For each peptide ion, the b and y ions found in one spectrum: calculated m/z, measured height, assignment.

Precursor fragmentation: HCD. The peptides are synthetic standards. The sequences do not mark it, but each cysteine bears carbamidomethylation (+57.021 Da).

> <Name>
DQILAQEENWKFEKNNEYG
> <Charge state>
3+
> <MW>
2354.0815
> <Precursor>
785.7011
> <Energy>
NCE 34
# ProductMz,rel. int.,ion
239.103,5,y2
244.093,100,b2
357.177,24,b3
368.145,1,y3
470.261,2,b4
724.326,5,y6
779.352,1,y12 2+
816.389,2,b13 2+
843.873,1,y13 2+
853.369,2,y7
907.903,1,y14 2+
943.421,5,y15 2+
999.963,2,y16 2+
1000.437,7,y8
1056.505,1,y17 2+
1120.535,2,y18 2+
1128.532,3,y9
1314.611,1,y10
//

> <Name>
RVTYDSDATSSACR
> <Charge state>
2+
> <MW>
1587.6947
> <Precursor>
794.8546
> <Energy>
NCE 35
# ProductMz,rel. int.,ion
175.119,41,y1
256.177,3,b2
335.150,3,y2
357.224,4,b3
406.187,6,y3
454.709,7,b8 2+
493.219,8,y4
505.233,3,b9 2+
520.288,6,b4
580.251,9,y5
635.315,87,b5
681.298,7,y6
722.347,7,b6
752.336,100,y7
837.374,78,b7
867.362,9,y8
908.411,18,b8
954.395,86,y9
1009.458,9,b9
1069.422,17,y10
1096.491,5,b10
1183.523,6,b11
1232.485,10,y11
1254.560,12,b12
1333.532,26,y12
1414.590,9,b13
1432.601,22,y13
//

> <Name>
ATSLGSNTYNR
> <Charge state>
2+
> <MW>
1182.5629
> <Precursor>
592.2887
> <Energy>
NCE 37
# ProductMz,rel. int.,ion
173.092,12,b2
175.119,10,y1
260.124,4,b3
289.162,5,y2
430.230,1,b5
452.225,8,y3
462.730,1,y8 2+
553.273,10,y4
667.316,12,y5
754.348,23,y6
811.369,100,y7
924.453,18,y8
1011.485,26,y9
1112.533,1,y10
//

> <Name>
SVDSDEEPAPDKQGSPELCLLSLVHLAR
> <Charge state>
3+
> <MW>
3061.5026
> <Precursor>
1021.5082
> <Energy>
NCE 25
# ProductMz,rel. int.,ion
175.119,13,y1
187.108,14,b2
246.156,18,y2
248.653,1,y4 2+
298.187,1,y5 2+
302.135,15,b3
354.729,2,y6 2+
359.240,22,y3
389.167,6,b4
398.245,10,y7 2+
454.787,10,y8 2+
496.299,60,y4
504.194,14,b5
511.329,6,y9 2+
591.345,16,y10 2+
595.367,47,y5
633.236,17,b6
647.887,16,y11 2+
708.452,27,y6
728.315,1,b14 2+
760.935,81,y13 2+
762.279,37,b7
771.831,9,b15 2+
795.484,85,y7
804.451,7,y14 2+
820.358,1,b16 2+
832.961,7,y15 2+
859.332,3,b8
884.879,12,b17 2+
896.991,4,y16 2+
908.568,53,y8
930.369,16,b9
941.421,15,b18 2+
961.038,10,y17 2+
1018.552,2,y18 2+
1067.078,40,y19 2+
1077.978,16,b20 2+
1102.596,7,y20 2+
1134.521,10,b21 2+
1151.123,100,y21 2+
1178.036,4,b22 2+
1181.682,29,y10
1215.644,12,y22 2+
1280.165,9,y23 2+
1284.113,3,b24 2+
1294.766,8,y11
1337.679,5,y24 2+
1352.642,5,b25 2+
1381.195,3,y25 2+
1398.602,3,b13
1409.184,4,b26 2+
1423.809,2,y12
1444.703,3,b27 2+
1455.623,3,b14
1520.862,10,y13
1542.655,17,b15
1768.751,2,b17
//

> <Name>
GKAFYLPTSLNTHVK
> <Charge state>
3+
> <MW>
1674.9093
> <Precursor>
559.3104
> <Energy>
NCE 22
# ProductMz,rel. int.,ion
147.113,15,y1
186.124,42,b2
246.181,6,y2
257.161,7,b3
340.692,5,b6 2+
356.211,8,y6 2+
389.218,15,b7 2+
399.727,17,y7 2+
439.742,10,b8 2+
484.288,15,y4
498.777,100,y9 2+
567.293,35,b5
598.331,34,y5
636.851,12,y11 2+
647.346,10,b12 2+
680.377,73,b6
710.385,24,y12 2+
711.415,17,y6
745.904,53,y13 2+
765.409,21,b14 2+
798.447,27,y7
899.495,20,y8
996.547,48,y9
//

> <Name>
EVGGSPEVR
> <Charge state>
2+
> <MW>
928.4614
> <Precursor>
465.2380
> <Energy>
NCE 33
# ProductMz,rel. int.,ion
175.119,63,y1
229.118,5,b2
250.645,26,y4 2+
274.187,26,y2
286.140,4,b3
294.161,3,y5 2+
403.230,6,y3
500.283,69,y4
587.315,24,y5
644.336,16,y6
701.358,100,y7
//

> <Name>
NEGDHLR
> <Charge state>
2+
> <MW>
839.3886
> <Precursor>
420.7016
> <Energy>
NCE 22
# ProductMz,rel. int.,ion
175.119,6,y1
244.093,33,b2
270.648,1,y4 2+
288.203,5,y2
299.159,12,y5 2+
301.114,2,b3
363.680,18,y6 2+
416.141,3,b4
425.262,15,y3
540.289,8,y4
553.200,2,b5
597.310,100,y5
666.284,3,b6
726.353,8,y6
//

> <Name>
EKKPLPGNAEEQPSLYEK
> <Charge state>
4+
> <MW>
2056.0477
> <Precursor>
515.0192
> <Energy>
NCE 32
# ProductMz,rel. int.,ion
147.113,37,y1
242.150,11,b4 2+
258.145,24,b2
276.155,9,y2
368.697,48,y6 2+
432.751,10,b8 2+
439.219,32,y3
468.269,21,b9 2+
497.248,9,y8 2+
532.790,32,b10 2+
552.303,24,y4
597.312,31,b11 2+
639.335,26,y5
661.341,14,b12 2+
736.388,100,y6
//

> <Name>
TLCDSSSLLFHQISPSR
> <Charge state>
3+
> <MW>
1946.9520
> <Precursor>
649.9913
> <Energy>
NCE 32
# ProductMz,rel. int.,ion
175.119,15,y1
215.139,67,b2
262.151,2,y2
359.204,36,y3
375.170,8,b3
412.722,23,y7 2+
446.236,68,y4
486.257,16,y8 2+
542.799,17,y9 2+
559.320,41,y5
599.341,13,y10 2+
642.857,22,y11 2+
686.373,25,y12 2+
687.378,61,y6
729.889,51,y13 2+
787.402,54,y14 2+
824.437,73,y7
867.417,100,y15 2+
887.427,3,b16 2+
923.959,3,y16 2+
971.506,64,y8
1084.590,31,y9
1197.674,8,y10
1284.706,9,y11
1371.738,4,y12
1458.770,5,y13
1573.797,1,y14
//

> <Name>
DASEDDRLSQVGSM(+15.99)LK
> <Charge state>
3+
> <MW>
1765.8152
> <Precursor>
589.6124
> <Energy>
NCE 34
# ProductMz,rel. int.,ion
147.113,32,y1
187.071,80,b2
260.197,21,y2
274.103,14,b3
325.681,2,y6 2+
403.146,2,b4
407.232,7,y3
494.264,10,y4
551.286,68,y5
567.819,16,y10 2+
625.332,38,y11 2+
650.354,31,y6
682.846,54,y12 2+
747.367,36,y13 2+
778.413,6,y7
789.301,6,b7
790.883,100,y14 2+
865.445,7,y8
902.385,3,b8
978.529,2,y9
989.417,8,b9
1117.476,10,b10
//

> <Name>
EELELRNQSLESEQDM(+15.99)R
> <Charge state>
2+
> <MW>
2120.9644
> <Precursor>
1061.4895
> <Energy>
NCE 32
# ProductMz,rel. int.,ion
175.119,26,y1
259.092,14,b2
322.154,100,y2
372.177,7,b3
437.181,3,y3
565.240,10,y4
614.303,4,b5
770.404,13,b6
779.373,46,b13 2+
781.315,14,y6
811.384,20,y13 2+
884.447,6,b7
910.357,4,y7
932.447,12,y15 2+
996.968,6,y16 2+
1012.506,13,b8
1023.441,3,y8
1099.538,3,b9
1110.473,5,y9
1212.622,7,b10
1341.664,27,b11
1352.575,5,y11
1428.697,8,b12
1557.739,16,b13
1685.798,5,b14
1800.825,72,b15
//

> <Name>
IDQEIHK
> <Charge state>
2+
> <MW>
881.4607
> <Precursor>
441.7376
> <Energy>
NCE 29
# ProductMz,rel. int.,ion
147.113,4,y1
229.118,22,b2
284.172,39,y2
385.196,22,y6 2+
397.256,8,y3
526.298,7,y4
654.357,33,y5
769.384,100,y6
//